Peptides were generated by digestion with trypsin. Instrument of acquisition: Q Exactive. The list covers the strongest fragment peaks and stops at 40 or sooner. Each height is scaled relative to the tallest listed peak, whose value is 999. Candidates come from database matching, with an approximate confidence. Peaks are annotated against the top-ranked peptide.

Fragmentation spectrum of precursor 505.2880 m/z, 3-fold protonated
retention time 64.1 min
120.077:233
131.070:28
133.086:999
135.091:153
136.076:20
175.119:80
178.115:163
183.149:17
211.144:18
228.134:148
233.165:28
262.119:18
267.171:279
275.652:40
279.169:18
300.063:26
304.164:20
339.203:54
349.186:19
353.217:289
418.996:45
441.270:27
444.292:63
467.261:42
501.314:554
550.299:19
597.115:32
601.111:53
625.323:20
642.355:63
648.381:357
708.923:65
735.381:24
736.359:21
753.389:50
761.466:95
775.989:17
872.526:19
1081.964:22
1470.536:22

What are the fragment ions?
175.119 y1 +R
444.292 y4 +GLV
501.314 y5 +G
648.381 y6 +F
761.466 y7 +L
211.144 b2 +PL
339.203 b3 +Q
467.261 b4 +Q
753.389 b7 +TGQ
550.299 b5-18
735.381 b7-18
736.359 b7-17
183.149 a2
228.134 GGL internal
262.119 FGG internal

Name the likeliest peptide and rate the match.
PLQQTGQLFGGLVR - secure, 99%

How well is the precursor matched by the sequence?
By calculation the m/z is 505.2877, which means an error of +0.6 ppm.